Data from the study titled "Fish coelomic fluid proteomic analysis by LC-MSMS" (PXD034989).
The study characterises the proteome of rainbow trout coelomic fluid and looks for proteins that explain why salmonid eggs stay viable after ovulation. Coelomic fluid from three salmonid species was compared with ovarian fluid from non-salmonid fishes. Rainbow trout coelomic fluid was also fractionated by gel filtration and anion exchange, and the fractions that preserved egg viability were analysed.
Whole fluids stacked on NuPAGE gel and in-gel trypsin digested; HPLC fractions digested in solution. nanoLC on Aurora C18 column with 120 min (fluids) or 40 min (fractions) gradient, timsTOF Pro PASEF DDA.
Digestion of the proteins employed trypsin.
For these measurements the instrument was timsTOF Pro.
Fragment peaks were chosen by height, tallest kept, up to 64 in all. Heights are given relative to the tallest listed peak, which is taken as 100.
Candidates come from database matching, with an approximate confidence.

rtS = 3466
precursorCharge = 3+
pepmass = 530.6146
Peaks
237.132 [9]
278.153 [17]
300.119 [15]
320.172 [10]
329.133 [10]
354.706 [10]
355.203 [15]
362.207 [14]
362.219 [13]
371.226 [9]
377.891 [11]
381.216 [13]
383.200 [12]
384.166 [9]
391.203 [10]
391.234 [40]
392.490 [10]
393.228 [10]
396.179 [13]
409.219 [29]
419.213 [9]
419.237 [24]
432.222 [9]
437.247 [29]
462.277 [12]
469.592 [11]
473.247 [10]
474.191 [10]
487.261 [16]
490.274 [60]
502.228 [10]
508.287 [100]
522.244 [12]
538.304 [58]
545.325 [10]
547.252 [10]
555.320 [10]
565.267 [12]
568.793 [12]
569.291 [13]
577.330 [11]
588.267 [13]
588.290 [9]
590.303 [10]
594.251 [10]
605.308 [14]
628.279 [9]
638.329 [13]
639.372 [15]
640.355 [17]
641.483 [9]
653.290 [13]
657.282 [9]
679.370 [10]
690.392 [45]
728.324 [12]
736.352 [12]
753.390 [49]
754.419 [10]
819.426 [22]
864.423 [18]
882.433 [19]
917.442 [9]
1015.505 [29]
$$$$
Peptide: VHLSAVTENTFLMK - 99%
Elemental formula: C71H116N18O21S; Theoretical neutral mass: 1588.8283 Da; Mass error: -4.0 ppm; Explained intensity: 54%; Bond coverage: 9 of 13; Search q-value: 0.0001; Order not fixed by the main ion series: V1-H2, L3-S4, V6-T7, M13-K14
Matched peaks: 237.13 is b2, 278.15 is y2, 320.17 is y5 2+, 354.71 is b7 2+, 362.21 is TFL internal, 371.23 is LSAV internal, 391.23 is y3, 409.22 is HLSA internal, 419.24 is b4-H2O, 437.25 is b4, 490.27 is b5-H2O, 508.29 is b5, 538.30 is y4, 568.79 is y10-NH3 2+, 569.29 is y10-NH3 2+ isotope, 690.39 is b7-H2O, 736.35 is y6-NH3, 753.39 is y6, 819.43 is b8-H2O, 864.42 is y7-H2O, 882.43 is y7